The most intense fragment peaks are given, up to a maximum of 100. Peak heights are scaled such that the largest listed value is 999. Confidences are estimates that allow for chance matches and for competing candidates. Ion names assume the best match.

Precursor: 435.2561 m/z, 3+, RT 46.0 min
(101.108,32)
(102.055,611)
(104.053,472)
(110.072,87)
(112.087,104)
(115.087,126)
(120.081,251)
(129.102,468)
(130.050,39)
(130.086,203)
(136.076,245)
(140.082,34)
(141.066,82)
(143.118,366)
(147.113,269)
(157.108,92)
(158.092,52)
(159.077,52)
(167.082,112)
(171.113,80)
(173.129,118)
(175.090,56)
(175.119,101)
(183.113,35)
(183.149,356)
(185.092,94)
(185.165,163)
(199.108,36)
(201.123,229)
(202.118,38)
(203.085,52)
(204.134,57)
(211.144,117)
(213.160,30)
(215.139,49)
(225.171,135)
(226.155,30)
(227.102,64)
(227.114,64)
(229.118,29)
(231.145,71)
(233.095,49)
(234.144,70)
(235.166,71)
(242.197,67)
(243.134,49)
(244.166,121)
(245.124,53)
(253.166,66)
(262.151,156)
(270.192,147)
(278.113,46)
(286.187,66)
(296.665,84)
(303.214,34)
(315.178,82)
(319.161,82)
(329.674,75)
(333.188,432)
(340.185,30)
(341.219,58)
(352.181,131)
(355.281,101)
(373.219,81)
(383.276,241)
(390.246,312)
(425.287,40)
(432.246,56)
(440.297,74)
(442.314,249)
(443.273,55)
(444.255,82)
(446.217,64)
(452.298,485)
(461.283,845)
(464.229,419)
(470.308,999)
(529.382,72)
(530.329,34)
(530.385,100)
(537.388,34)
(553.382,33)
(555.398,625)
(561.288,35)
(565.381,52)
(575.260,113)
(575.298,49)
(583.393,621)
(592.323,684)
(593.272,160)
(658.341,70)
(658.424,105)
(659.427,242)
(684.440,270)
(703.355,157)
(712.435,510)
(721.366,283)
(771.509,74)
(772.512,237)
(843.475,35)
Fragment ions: 147.113 [y1], 303.214 [y2], 390.246 [y3], 461.283 [y4], 231.145 [y4++], 592.323 [y5], 296.665 [y5++], 721.366 [y6], 270.192 [b2], 383.276 [b3], 470.308 [b4], 583.393 [b5], 712.435 [b6], 843.475 [b7], 129.102 [y1-H2O], 130.086 [y1-NH3], 286.187 [y2-NH3], 373.219 [y3-NH3], 443.273 [y4-H2O], 444.255 [y4-NH3], 575.298 [y5-NH3], 703.355 [y6-H2O], 352.181 [y6-H2O++], 253.166 [b2-NH3], 452.298 [b4-H2O], 565.381 [b5-H2O], 242.197 [a2], 355.281 [a3], 442.314 [a4], 555.398 [a5], 684.440 [a6], 141.066 [internal AS-H2O], 159.077 [internal AS], 173.129 [internal LS-CO], 175.090 [internal MA-CO], 183.113 [internal LS-H2O], 201.123 [internal LS], 203.085 [internal MA], 215.139 [internal LE-CO], 243.134 [internal LE], 315.178 [internal ASR], 446.217 [internal MASR], 101.108 [imm(K)], 102.055 [imm(E)], 104.053 [imm(M)], 112.087 [imm(R-NH3)]
Best hit: RILSLEMASRK - very high, 99%
PTMs: none
Elemental formula: C55H102N18O16S
Calculated monoisotopic mass: 1302.7442 Da
Mass error: +1.7 ppm
Matched intensity: 64%
Bonds covered: 9 of 10
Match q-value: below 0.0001
Protein's organism: Mus musculus

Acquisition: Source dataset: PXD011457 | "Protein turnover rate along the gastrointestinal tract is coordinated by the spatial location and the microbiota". The sample was obtained from Mus musculus. Conditions of this sample: fraction: SAX fraction pH 11. Proteolysis was carried out with trypsin. Method used for fragmentation: HCD.